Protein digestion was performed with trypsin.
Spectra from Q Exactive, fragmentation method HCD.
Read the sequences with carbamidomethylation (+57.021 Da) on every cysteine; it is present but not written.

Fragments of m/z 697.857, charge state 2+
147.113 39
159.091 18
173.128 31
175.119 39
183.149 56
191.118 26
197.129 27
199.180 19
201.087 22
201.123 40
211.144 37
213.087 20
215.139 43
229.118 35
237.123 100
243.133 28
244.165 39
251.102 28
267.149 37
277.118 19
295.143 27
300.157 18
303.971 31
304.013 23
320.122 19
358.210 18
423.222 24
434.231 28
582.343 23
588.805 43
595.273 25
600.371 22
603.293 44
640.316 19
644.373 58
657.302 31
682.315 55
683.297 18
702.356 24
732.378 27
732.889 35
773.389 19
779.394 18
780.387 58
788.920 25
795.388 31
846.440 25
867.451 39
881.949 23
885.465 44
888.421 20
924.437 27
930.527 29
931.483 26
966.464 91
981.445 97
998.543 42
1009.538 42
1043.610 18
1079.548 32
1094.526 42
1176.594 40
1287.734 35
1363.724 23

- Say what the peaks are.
  175.119 is y_1+ +R; 780.387 is y_6+; 966.464 is y_7+ +W; 1079.548 is y_8+ +L; 1176.594 is y_9+ +P; 588.805 is y_9++; 300.157 is y_5-H2O++; 191.118 is a_2+; 159.091 is Imm-W

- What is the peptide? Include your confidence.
  AFPLWYEEALR 99%